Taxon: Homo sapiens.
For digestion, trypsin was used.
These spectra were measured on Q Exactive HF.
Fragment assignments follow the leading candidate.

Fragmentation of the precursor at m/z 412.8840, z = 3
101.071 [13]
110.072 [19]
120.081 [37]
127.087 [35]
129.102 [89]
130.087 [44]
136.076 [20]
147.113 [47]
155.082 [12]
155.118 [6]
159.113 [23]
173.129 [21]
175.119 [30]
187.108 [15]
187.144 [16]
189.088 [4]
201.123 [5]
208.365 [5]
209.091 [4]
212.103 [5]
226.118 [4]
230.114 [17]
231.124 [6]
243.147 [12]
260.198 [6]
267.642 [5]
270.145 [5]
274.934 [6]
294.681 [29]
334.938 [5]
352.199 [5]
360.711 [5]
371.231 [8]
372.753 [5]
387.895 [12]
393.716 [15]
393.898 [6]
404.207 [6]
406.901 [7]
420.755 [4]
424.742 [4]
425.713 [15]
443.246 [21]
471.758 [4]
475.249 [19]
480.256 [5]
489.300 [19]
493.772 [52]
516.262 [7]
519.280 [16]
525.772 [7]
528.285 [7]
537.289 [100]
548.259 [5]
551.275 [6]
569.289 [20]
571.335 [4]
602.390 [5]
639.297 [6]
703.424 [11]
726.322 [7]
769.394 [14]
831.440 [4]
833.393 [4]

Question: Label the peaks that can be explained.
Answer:
a2 159.113
y1 175.119
b2 187.108
b3-H2O 270.145
y5++ 294.681
y6++ 352.199
y7-CH4SO++ 393.716
y7++ 425.713
y8++ 475.249
y9-CH4SO++ 493.772
y9++ 525.772
y10-CH4SO++ 537.289
y10++ 569.289
y5-NH3 571.335
y7-NH3 833.393

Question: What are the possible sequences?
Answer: {"VSTVM(ox)DTVGRR": "99%"}

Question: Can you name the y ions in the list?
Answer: y1, y5, y6, y7, y8, y9 and y10.

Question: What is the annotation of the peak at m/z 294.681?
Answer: Ion: y5++. m/z: 294.681. Corresponds to the last 5 residues (TVGRR), charge 2+.

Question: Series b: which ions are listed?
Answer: b2.

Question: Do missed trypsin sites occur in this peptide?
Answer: 1, after R10.